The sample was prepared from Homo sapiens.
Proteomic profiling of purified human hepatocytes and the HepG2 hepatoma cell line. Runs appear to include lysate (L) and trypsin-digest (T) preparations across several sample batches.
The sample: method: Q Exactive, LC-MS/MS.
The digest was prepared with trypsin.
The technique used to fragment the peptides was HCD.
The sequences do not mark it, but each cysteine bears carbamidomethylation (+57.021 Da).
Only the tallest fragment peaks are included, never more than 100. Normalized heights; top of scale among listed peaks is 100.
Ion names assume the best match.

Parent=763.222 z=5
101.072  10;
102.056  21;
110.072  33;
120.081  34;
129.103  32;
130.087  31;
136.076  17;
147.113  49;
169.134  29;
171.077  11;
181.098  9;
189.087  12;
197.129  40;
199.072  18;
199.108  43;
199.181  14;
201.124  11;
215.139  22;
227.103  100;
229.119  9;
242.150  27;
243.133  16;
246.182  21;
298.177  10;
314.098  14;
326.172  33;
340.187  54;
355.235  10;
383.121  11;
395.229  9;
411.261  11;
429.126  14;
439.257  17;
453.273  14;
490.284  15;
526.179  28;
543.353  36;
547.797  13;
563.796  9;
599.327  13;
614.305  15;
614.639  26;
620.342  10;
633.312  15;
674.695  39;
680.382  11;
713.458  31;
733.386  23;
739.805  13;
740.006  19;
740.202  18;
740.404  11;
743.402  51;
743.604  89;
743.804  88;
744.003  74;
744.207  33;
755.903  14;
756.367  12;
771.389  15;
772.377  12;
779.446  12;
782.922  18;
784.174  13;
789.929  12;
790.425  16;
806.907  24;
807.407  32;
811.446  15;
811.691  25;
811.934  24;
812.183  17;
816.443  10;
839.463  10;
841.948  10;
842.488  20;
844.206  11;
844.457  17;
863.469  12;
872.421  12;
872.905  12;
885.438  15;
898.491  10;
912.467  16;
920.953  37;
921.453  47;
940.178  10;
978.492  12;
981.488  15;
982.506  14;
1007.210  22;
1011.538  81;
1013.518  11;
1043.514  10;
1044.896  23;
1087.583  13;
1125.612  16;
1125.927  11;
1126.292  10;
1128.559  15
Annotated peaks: imm Q 101.072; imm E 102.056; imm H 110.072; imm F 120.081; y1-18 129.103; y1-17 130.087; y1 147.113; a2 169.134; b2 197.129; y4-17^2 215.139; y2 246.182; a3 298.177; b3 326.172; int PEI 340.187; int ILQ 355.235; a4 411.261; b4 439.257; int PEIL 453.273; y9^2 490.284; y5 543.353; y10^2 547.797; y16^3 599.327; y18^3 674.695; y7 713.458; y33^5 743.402; y33^5+i 743.604; y33^5+2i 743.804; y33^5+3i 744.003; b14^2 782.922; b15^2 839.463; y15^2 841.948; y16^2 898.491; y27^3 1007.210; y18^2 1011.538; y28^3 1044.896; y29^3 1087.583
Best candidate: VPEILQLSDALRDNILPELGVRFEDHEGLPTVVK
Estimated confidence: 99%
Mods: none
Formula: C171H279N45O53
Intensity explained: 49%
Cleavages seen: 18 of 33
Taxon: Homo sapiens
Residues whose order the peaks leave open: S8-N14, P17-E18, G20-E24, H26-E27, G28-L29, P30-V32